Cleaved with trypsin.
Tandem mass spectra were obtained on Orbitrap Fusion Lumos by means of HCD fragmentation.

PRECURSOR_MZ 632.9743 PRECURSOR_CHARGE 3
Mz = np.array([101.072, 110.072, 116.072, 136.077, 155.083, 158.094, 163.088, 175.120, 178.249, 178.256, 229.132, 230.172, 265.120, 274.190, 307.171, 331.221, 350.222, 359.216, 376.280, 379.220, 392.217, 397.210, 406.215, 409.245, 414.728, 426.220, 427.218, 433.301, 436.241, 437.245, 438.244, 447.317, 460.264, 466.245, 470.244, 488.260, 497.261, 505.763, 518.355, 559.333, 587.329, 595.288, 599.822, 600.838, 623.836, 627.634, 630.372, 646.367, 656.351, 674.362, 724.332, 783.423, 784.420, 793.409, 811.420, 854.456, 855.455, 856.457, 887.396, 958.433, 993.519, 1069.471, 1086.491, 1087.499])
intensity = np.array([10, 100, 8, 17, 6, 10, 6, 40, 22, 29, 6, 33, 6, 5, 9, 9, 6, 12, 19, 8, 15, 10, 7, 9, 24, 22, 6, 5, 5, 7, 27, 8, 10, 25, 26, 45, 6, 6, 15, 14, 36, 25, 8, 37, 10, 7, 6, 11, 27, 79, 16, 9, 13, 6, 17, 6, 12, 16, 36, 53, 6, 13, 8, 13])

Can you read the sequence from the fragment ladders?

Charge 3+ and m/z 632.9743 put the neutral mass of the precursor at 1895.901 Da.

y-ion series, C-terminus onward, starting at 19.018 (water plus a proton):
y1 175.120: +156.102 = R
y? 466.245: +291.125 = a gap that fits Q + Y (order open)
y? 595.288: +129.043 = E
y? 724.332: +129.044 = E
y? 887.396: +163.064 = Y
y? 958.433: +71.037 = A
y? 1086.491: +128.058 = Q
Whole peptide (MH+) minus the last y ion: 810.42 = residues left unassigned

Take a proton (1.007) as the start and read the b series from the N-terminus:
b1 359.216: +358.209 = E with the terminal +229.16
b2 488.260: +129.044 = E
b3 587.329: +99.069 = V
b4 674.362: +87.033 = S
b5 811.420: +137.058 = H

These singly charged ions give only part of the sequence: (+229.16)-EEVSHQAYEE[291.125]R.

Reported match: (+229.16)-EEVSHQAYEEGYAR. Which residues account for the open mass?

291.125 = GYA (calculated 291.122)
Calculated mass 1895.885 Da; observed 1895.901 Da.

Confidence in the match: 99%
Assigned peaks: imm. H = 110.072 | b(4) = 674.362 | y(8) = 958.433 | b(2) = 488.260 | y(1) = 175.120 | b(3) = 587.329 | y(7) = 887.396 | intact tag = 230.172 | b(4)-H2O = 656.351 | b(6)(2+) = 470.244 | y(4) = 466.245 | y(5) = 595.288 | imm. Y = 136.077 | b(5) = 811.420 | y(6) = 724.332 | a(3) = 559.333 | y(9)-NH3 = 1069.471 | b(1) = 359.216 | a(4) = 646.367 | a(2) = 460.264 | y(1)-NH3 = 158.094 | b(5)-H2O(2+) = 397.210 | imm. Q = 101.072 | a(5) = 783.423 | a(1) = 331.221 | y(9) = 1086.491 | b(5)(2+) = 406.215 | b(7)(2+) = 505.763 | y(2)-NH3 = 229.132 | b(5)-H2O = 793.409